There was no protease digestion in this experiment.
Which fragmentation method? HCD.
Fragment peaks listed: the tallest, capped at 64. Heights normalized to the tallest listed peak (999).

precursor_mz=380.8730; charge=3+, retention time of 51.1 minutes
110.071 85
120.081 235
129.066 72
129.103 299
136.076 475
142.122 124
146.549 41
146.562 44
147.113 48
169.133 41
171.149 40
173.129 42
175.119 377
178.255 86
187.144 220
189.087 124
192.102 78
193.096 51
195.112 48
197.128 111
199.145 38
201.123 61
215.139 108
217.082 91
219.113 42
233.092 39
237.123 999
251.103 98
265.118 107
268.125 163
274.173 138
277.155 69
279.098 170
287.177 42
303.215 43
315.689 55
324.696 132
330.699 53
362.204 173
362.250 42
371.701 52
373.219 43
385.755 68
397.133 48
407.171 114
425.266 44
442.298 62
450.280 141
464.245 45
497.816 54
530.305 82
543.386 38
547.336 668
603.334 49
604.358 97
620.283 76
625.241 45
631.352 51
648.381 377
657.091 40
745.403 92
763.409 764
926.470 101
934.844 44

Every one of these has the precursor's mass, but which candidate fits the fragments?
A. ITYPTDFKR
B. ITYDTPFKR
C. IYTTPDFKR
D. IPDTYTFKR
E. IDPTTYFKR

ITYDTPFKR, candidate B. Per candidate, the matched b and y ions number 6 for A, 10 for B, 5 for C, 3 for D and 3 for E.

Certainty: very strong
Marked peaks: 237.123: int. TY-CO; 763.409: y6; 547.336: y4; 136.076: imm Y; 175.119: y1; 648.381: y5; 120.081: imm F; 187.144: a2; 279.098: int. YD; 450.280: y3; 274.173: y4++; 324.696: y5++; 189.087: int. DT-CO; 197.128: b2-H2O; 215.139: b2; 265.118: int. TY; 926.470: y7; 251.103: int. YD-CO; 745.403: y6-H2O; 217.082: int. DT; 530.305: y4-NH3; 315.689: y5-H2O++; 631.352: y5-NH3; 303.215: y2